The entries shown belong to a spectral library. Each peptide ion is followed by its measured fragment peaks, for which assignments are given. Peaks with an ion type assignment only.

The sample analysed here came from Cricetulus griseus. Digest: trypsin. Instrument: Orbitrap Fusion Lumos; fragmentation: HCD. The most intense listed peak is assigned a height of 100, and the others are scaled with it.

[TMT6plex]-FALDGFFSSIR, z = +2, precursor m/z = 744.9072
120.081	28	imm(F)
175.119	36	y1
230.170	58	intact tag
271.176	11	y2-NH3
288.202	8	y2
349.244	18	a1
377.239	36	b1
420.281	8	a2
445.241	10	y4-NH3
448.276	30	b2
561.361	7	b3
676.386	38	b4
733.408	33	b5
813.426	100	y7
852.482	10	a6
880.477	39	b6
928.453	17	y8
999.556	13	a7
1027.548	16	b7
1041.546	14	y9
1112.574	29	y10
1114.572	10	b8
Confidence: 99%

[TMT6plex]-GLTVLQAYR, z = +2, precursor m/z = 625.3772
136.076	26	imm(Y)
158.093	12	y1-NH3
175.119	49	y1
200.103	3	internal QA
201.124	4	internal TV
207.113	8	internal AY-CO
230.171	49	intact tag
235.108	5	internal AY
242.150	10	internal LQ
259.197	7	a1
287.192	23	b1
313.188	6	internal LQA
321.156	21	y2-NH3
338.183	7	y2
341.219	3	internal VLQ
372.282	15	a2
392.194	10	y3-NH3
400.276	17	b2
409.220	9	y3
473.329	11	a3
483.314	8	b3-H2O
501.325	47	b3
520.253	5	y4-NH3
537.279	8	y4
572.398	16	a4
582.382	9	b4-H2O
600.393	100	b4
616.373	6	p-H2O 2+
633.336	5	y5-NH3
650.363	12	y5
685.482	6	a5
713.477	68	b5
749.431	13	y6
813.541	7	a6
841.535	49	b6
850.479	25	y7
884.577	4	a7
895.547	3	b7-NH3
912.573	25	b7
963.563	13	y8
Confidence: 99%

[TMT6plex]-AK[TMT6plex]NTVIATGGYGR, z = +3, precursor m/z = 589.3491
136.076	23	imm(Y)
158.092	20	y1-NH3
175.119	32	y1
215.114	16	y2-NH3
230.170	94	intact tag
273.213	11	a1
301.208	15	b1
378.178	10	y3-NH3
386.758	26	b3 2+
428.276	9	b4-H2O 2+
437.282	100	b4 2+
486.817	82	b5 2+
509.248	22	y5
543.359	57	b6 2+
578.877	44	b7 2+
583.347	12	p-H2O 3+
583.674	8	p-NH3 3+
610.295	36	y6
629.401	10	b8 2+
648.907	8	b9-H2O 2+
657.912	14	b9 2+
681.332	68	y7
686.422	28	b10 2+
733.421	15	y12 2+
794.416	76	y8
893.484	25	y9
972.625	10	b5
994.532	18	y10
1108.575	17	y11
Confidence: 99%